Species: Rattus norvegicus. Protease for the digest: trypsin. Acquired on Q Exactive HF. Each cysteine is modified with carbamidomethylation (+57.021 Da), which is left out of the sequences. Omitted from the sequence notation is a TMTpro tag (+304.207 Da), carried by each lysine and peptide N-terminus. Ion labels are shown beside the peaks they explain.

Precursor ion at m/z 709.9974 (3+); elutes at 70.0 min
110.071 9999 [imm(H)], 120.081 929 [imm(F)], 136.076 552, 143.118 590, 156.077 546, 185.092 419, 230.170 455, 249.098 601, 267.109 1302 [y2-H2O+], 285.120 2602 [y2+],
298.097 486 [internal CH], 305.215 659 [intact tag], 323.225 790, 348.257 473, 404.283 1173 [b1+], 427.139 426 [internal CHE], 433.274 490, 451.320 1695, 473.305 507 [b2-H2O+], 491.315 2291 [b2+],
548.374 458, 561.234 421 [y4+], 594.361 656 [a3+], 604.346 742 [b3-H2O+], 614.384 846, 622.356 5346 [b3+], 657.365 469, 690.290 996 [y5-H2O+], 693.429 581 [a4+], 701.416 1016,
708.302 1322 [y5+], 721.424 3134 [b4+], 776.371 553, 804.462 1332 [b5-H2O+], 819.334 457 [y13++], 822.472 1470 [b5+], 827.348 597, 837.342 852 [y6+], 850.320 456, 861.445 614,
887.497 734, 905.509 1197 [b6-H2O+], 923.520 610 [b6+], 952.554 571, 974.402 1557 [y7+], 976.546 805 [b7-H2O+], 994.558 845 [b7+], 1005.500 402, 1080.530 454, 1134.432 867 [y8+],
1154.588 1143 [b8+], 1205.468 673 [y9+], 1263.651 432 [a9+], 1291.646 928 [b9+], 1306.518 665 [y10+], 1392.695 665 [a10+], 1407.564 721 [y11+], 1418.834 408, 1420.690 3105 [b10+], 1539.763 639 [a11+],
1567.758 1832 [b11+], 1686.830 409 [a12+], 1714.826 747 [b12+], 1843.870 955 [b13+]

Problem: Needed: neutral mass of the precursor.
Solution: Using (m/z − 1.00728) × 3, the mass is 2126.970 Da.

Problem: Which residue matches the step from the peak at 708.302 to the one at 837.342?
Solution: Spacing 129.040 -> glutamate (E), residue mass 129.043.

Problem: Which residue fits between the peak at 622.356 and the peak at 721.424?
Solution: Gap: 99.068 | Match: valine (V) | Residue mass: 99.068

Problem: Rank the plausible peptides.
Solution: VSMVTTACHEFFEHE 0.99

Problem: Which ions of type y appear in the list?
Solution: y2, y4, y5, y6, y7, y8, y9, y10, y11 and y13.

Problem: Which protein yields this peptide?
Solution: Protein S100-B (S100b, P04631), residues 78 to 92.

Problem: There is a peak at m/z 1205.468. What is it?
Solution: The signal at m/z 1205.468 corresponds to y9+, namely the last 9 residues (ACHEFFEHE), charge 1+.

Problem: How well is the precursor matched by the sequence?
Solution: The m/z calculates to 709.9981, so the error is -1.0 ppm.